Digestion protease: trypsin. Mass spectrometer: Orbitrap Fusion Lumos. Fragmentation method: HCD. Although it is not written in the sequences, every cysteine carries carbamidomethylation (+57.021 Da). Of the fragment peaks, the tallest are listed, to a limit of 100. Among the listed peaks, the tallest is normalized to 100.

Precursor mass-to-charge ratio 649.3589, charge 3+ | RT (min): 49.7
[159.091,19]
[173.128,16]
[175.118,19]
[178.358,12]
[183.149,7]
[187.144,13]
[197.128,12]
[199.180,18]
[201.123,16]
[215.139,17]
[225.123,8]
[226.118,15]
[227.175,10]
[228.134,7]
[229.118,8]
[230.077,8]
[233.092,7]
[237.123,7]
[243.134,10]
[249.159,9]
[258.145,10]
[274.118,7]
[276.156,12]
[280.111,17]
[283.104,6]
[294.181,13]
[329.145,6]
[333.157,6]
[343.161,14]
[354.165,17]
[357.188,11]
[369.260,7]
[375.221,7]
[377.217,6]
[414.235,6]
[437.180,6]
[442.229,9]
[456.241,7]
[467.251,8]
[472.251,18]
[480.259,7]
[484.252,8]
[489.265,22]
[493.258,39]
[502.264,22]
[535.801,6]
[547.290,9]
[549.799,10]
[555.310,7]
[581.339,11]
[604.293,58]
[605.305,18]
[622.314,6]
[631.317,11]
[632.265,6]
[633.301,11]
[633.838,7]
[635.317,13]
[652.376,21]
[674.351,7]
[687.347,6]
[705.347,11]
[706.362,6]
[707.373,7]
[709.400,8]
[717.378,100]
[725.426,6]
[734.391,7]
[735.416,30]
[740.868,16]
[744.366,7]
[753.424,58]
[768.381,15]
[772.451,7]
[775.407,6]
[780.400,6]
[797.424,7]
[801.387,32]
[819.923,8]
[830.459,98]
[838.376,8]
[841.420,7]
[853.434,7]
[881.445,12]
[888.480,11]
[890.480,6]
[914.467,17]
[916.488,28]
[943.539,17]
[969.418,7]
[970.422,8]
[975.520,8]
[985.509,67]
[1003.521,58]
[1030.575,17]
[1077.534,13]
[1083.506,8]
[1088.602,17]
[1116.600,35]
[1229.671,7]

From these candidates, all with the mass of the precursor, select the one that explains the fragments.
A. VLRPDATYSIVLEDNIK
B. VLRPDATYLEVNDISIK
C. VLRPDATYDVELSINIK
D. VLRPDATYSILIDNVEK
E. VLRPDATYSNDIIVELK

D - VLRPDATYSILIDNVEK. Matched b and y ions by option: 14 for A, 8 for B, 8 for C, 17 for D and 11 for E.

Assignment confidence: confident
What each peak is: 276.156 y2; 375.221 y3; 489.265 y4; 604.293 y5; 717.378 y6; 830.459 y7; 943.539 y8; 1030.575 y9; 369.260 b3; 581.339 b5; 652.376 b6; 753.424 b7; 377.217 b7(2+); 916.488 b8; 1003.521 b9; 502.264 b9(2+); 1116.600 b10; 258.145 y2-H2O; 780.400 y14-H2O(2+); 735.416 b7-H2O; 985.509 b9-H2O; 493.258 b9-H2O(2+); 549.799 b10-H2O(2+); 725.426 a7; 975.520 a9; 1088.602 a10; 173.128 int(SI-CO); 199.180 int(IL-CO); 201.123 int(SI); 227.175 int(IL); 229.118 int(ID); 230.077 int(DN); 329.145 int(DNV); 343.161 int(IDN); 442.229 int(IDNV); 456.241 int(LIDN)